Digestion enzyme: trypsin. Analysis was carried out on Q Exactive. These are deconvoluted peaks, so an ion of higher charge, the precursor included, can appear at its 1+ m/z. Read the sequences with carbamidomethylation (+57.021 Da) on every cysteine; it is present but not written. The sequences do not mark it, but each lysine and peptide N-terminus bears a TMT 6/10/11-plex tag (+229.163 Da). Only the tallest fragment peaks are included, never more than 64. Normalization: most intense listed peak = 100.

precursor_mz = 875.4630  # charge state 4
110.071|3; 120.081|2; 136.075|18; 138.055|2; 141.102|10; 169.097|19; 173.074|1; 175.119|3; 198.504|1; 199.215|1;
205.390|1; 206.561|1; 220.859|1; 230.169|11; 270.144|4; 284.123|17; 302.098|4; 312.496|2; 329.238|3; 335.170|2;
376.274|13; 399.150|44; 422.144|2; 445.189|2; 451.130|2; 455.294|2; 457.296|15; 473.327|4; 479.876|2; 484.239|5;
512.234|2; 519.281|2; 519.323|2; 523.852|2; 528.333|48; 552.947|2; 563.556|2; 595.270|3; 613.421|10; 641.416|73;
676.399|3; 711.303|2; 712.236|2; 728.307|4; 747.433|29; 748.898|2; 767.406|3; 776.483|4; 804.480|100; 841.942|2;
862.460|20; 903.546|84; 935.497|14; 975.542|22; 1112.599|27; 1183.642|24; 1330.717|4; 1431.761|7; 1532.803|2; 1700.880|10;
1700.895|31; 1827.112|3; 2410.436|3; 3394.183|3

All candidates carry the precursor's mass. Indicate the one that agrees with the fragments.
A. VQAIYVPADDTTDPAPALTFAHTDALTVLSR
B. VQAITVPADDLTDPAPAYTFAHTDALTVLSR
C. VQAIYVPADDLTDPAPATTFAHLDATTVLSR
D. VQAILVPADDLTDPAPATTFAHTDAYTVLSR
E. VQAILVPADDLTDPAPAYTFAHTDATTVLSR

Candidate C. Number of matched b and y ions: 12 for A, 10 for B, 17 for C, 5 for D and 8 for E.

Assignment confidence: firm, 99%
Ion assignments: {"imm. H": 110.071, "imm. F": 120.081, "imm. Y": 136.075, "int. PA-CO": 141.102, "int. PA": 169.097, "y1": 175.119, "cleaved tag": 230.169, "int. PAT": 270.144, "int. PAD": 284.123, "int. ADD": 302.098, "b1": 329.238, "int. PADD": 399.150, "int. DDLT": 445.189, "b2": 457.296, "int. PADDL": 512.234, "b3": 528.333, "a4": 613.421, "b4": 641.416, "y6": 676.399, "y7": 747.433, "a5": 776.483, "b5": 804.480, "y16-H2O 2+": 841.942, "y8": 862.460, "b6": 903.546, "y9": 975.542, "y10": 1112.599, "y11": 1183.642, "y12": 1330.717, "y13": 1431.761, "y14": 1532.803, "y16": 1700.895}